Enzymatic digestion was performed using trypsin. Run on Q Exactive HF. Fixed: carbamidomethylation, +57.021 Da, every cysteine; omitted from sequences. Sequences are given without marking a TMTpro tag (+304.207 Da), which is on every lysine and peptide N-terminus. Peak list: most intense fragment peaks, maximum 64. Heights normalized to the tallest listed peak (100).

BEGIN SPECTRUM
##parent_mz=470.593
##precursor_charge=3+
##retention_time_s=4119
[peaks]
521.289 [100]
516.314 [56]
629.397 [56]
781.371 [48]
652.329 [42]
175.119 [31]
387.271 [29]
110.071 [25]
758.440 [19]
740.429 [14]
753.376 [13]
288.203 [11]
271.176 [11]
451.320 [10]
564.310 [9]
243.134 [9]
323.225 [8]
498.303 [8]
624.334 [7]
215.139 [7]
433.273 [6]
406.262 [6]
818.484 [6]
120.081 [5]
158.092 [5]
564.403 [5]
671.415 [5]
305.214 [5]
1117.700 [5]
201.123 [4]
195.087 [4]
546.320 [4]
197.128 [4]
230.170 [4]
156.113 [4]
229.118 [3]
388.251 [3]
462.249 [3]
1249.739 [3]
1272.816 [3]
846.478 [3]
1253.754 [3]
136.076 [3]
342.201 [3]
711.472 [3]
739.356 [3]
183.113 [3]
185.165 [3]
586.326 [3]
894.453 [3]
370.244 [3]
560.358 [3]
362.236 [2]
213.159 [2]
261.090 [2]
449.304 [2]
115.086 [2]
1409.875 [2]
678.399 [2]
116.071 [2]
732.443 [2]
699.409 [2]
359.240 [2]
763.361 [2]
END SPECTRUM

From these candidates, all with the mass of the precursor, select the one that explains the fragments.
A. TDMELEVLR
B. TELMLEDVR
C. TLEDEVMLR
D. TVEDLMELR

(A)
Ion types: b and y; matched: 11 for A, 2 for B, 3 for C and 3 for D.

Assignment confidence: firm, 99%
Peak annotations:
y1-17: 158.09
y1: 175.12
int(VL-28): 185.17
int(EV-28): 201.12
int(VL): 213.16
int(EL-28): 215.14
int(EV): 229.12
int(EL): 243.13
int(ME): 261.09
y2-17: 271.18
y2: 288.20
intact tag: 305.21
int(LEV): 342.20
y3-17: 370.24
y3: 387.27
b1: 406.26
y4-18: 498.30
y4: 516.31
b2: 521.29
a3: 624.33
y5: 629.40
b3: 652.33
y6-18: 740.43
a4: 753.38
y6: 758.44
b4-18: 763.36
b4: 781.37
b5: 894.45